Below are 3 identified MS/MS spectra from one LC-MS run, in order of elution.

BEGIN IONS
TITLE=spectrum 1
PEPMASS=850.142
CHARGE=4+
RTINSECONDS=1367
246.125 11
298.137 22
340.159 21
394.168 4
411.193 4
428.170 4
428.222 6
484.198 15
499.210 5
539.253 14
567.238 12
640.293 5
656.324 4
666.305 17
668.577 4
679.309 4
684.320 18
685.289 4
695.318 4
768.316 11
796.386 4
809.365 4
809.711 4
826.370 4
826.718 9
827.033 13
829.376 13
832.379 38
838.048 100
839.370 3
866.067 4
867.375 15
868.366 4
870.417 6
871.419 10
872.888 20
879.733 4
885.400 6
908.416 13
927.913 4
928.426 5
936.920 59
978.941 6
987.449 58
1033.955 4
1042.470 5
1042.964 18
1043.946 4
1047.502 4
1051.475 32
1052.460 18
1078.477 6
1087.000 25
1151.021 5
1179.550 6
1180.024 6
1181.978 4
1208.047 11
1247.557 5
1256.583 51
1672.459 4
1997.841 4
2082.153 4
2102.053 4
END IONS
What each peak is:
m/z 298.137: internal PEA
m/z 340.159: internal PGGQ
m/z 411.193: internal PGGQA
m/z 428.170: b4
m/z 484.198: internal PEAGE
m/z 499.210: b5
m/z 539.253: internal PGGQAQ
m/z 685.289: b7
m/z 768.316: b8-H2O
m/z 829.376: y14++
m/z 838.048: y24+++
m/z 867.375: b9-H2O
m/z 868.366: b9-NH3
m/z 870.417: y7
m/z 871.419: y7 isotope
m/z 872.888: y15++
m/z 885.400: b9
m/z 908.416: y16++
m/z 927.913: y17-H2O++
m/z 928.426: y17-NH3++
m/z 936.920: y17++
m/z 978.941: y18-NH3++
m/z 987.449: y18++
m/z 1042.470: b31+++
m/z 1042.964: y19-NH3++
m/z 1051.475: y19++
m/z 1078.477: b12-H2O
m/z 1087.000: y20++
m/z 1151.021: y21++
m/z 1179.550: y22++
m/z 1208.047: y23++
m/z 1247.557: y24-H2O++
m/z 1256.583: y24++
Shortlist:
1) SNPEAGETVPGGQAQTGASTESGRQEWSSTHPR picked at isotope +1, highly likely, 90%

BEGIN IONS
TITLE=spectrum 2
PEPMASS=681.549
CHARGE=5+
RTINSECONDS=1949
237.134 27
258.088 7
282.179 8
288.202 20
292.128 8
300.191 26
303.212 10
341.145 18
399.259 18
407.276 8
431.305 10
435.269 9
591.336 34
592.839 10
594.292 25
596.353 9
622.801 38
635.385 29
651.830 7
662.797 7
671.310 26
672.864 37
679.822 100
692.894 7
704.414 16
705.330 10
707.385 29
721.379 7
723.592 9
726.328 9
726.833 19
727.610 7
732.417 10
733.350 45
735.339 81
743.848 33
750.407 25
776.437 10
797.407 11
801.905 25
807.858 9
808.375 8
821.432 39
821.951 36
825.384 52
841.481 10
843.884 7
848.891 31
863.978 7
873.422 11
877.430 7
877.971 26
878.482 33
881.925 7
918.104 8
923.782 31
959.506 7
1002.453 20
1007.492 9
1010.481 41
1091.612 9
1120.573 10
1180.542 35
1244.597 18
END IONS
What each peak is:
m/z 237.134: internal VH
m/z 258.088: internal PC(cam)
m/z 282.179: b3-H2O
m/z 292.128: internal YQ
m/z 300.191: b3
m/z 303.212: y2
m/z 341.145: internal PGAD
m/z 399.259: b4
m/z 431.305: y3
m/z 435.269: internal VVVH
m/z 591.336: y4
m/z 594.292: y9++
m/z 622.801: y10++
m/z 635.385: b6
m/z 671.310: y11-NH3++
m/z 679.822: y11++
m/z 692.894: b14++
m/z 704.414: y5
m/z 732.417: b15-H2O++
m/z 735.339: y12-NH3++
m/z 743.848: y12++
m/z 821.432: b16++
m/z 825.384: y13++
m/z 841.481: y6
m/z 873.422: y14-NH3++
m/z 877.971: b17++
m/z 881.925: y14++
m/z 923.782: y24+++
m/z 959.506: b18++
m/z 1010.481: y16++
m/z 1180.542: y20++
m/z 1244.597: y10
Shortlist:
1) SLVVVHPLAKPGADPC(cam)LYQNGGC(cam)EHIC(cam)KKR, almost certain, 99%

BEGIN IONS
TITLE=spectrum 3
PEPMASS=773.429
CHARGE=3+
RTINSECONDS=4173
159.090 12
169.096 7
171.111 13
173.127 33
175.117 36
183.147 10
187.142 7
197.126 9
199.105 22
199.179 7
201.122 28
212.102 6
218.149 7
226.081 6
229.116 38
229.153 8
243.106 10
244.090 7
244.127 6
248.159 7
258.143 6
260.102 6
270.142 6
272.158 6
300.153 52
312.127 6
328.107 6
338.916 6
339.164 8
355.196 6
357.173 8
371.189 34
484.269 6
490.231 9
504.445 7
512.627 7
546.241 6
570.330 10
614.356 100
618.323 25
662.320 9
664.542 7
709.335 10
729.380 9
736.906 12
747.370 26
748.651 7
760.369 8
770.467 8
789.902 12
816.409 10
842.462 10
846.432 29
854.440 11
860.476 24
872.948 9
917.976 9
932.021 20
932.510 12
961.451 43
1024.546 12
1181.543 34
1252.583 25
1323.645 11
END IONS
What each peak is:
m/z 173.127: a2
m/z 175.117: y1
m/z 201.122: b2
m/z 490.231: y4
m/z 618.323: y5
m/z 662.320: y12++
m/z 747.370: y6
m/z 789.902: y15++
m/z 842.462: b17-NH3++
m/z 846.432: y7
m/z 917.976: y17++
m/z 961.451: y8
m/z 1181.543: y10
m/z 1252.583: y11
m/z 1323.645: y12
Shortlist:
1) SLVALKKALAAAGYDVEKNNSR, almost certain, 99%

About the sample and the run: The sample material stems from Homo sapiens. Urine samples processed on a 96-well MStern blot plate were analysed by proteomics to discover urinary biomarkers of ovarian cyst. The sample: material: urine; method: MStern blot, Q Exactive, 75 min gradient, DDA. Spectra were acquired by HCD fragmentation.